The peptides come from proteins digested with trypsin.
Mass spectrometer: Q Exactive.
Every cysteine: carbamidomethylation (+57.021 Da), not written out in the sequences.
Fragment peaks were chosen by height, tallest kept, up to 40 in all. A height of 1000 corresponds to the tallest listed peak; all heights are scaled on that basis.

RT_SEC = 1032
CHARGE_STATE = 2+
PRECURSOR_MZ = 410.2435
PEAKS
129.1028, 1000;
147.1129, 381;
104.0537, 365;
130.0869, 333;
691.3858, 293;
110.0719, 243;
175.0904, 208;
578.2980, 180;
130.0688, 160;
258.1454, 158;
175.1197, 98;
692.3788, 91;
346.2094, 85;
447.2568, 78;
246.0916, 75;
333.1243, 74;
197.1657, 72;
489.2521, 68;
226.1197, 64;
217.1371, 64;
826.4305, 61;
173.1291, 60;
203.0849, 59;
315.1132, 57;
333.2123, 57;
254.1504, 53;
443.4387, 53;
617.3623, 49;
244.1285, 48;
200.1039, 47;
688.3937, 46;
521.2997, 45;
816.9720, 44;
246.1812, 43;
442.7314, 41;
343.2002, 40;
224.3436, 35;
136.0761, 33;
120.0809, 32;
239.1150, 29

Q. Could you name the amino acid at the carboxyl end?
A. Residue: lysine (K).

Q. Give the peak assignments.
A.
104.0537: immonium M
129.1028: y1-H2O
130.0869: y1-NH3
147.1129: y1
246.1812: y2
315.1132: MNS-H2O internal
333.1243: MNS internal
333.2123: y3
447.2568: y4
578.2980: y5
691.3858: y6

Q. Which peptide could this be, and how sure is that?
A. KLMNSVK
Assignment confidence: 99%
Other possibilities: nothing close